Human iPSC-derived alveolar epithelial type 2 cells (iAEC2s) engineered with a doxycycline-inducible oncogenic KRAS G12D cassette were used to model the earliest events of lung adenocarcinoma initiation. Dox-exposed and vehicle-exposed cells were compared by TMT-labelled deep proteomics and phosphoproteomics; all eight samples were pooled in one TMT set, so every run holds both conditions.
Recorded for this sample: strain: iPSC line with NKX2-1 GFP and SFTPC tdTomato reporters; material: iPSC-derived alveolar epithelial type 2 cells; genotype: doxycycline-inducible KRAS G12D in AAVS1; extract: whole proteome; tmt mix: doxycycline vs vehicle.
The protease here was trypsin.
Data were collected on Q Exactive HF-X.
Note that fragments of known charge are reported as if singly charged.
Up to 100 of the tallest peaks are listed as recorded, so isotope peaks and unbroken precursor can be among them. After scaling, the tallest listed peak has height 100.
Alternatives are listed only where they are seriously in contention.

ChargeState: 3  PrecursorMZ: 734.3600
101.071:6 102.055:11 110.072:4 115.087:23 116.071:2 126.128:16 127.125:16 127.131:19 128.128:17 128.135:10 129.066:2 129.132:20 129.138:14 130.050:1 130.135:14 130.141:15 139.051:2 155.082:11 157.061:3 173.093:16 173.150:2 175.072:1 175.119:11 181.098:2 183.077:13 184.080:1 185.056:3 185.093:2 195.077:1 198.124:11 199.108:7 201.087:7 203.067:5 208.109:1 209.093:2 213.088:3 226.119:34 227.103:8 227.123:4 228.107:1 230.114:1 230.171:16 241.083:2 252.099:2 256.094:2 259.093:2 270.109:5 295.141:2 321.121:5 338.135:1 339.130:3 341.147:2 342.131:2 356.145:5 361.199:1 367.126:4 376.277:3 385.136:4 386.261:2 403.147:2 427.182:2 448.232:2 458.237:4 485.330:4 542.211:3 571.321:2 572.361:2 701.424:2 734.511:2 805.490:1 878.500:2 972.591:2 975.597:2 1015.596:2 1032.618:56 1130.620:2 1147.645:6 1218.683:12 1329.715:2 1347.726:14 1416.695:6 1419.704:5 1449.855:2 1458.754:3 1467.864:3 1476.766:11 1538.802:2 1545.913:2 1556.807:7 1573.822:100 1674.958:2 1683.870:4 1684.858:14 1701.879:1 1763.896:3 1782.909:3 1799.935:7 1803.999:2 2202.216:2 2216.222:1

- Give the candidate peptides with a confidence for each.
  - EASDPQPEEADGGLK(tmt)SWR	99%

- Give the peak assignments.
  m/z 175.12: y1
m/z 361.20: y2
m/z 448.23: y3
m/z 805.49: y4
m/z 975.60: y6
m/z 1032.62: y7
m/z 1147.65: y8
m/z 1218.68: y9
m/z 1347.73: y10
m/z 1476.77: y11
m/z 1573.82: y12
m/z 1701.88: y13
m/z 201.09: b2
m/z 403.15: b4
m/z 1015.60: y7-NH3
m/z 1130.62: y8-NH3
m/z 1329.72: y10-H2O
m/z 1458.75: y11-H2O
m/z 1556.81: y12-NH3
m/z 1683.87: y13-H2O
m/z 1684.86: y13-NH3
m/z 183.08: b2-H2O
m/z 270.11: b3-H2O
m/z 385.14: b4-H2O
m/z 102.06: a1
m/z 173.09: a2
m/z 175.07: internal-SD-CO
m/z 185.06: internal-SD-H2O
m/z 185.09: internal-DP-CO
m/z 198.12: internal-PQ-CO
m/z 199.11: internal-PE-CO
m/z 203.07: internal-SD
m/z 209.09: internal-PE-H2O
m/z 213.09: internal-DP
m/z 226.12: internal-PQ
m/z 227.10: internal-PE
m/z 241.08: internal-EE-H2O
m/z 259.09: internal-EE
m/z 338.14: internal-PEE-H2O
m/z 341.15: internal-DPQ
m/z 356.15: internal-PEE
m/z 427.18: internal-PEEA
m/z 542.21: internal-PEEAD
m/z 101.07: Q immonium
m/z 230.17: intact tag
m/z 126.13: reporter ion
m/z 127.13: reporter ion
m/z 127.13: reporter ion
m/z 128.13: reporter ion
m/z 128.14: reporter ion
m/z 129.13: reporter ion
m/z 129.14: reporter ion
m/z 130.14: reporter ion
m/z 130.14: reporter ion
m/z 184.08: b2-H2O iso1
m/z 227.12: internal-PQ iso1
m/z 228.11: internal-PE iso1

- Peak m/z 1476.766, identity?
  m/z 1476.766 corresponds to y11, i.e. the last 11 residues (EEADGGLKSWR), charge 1+.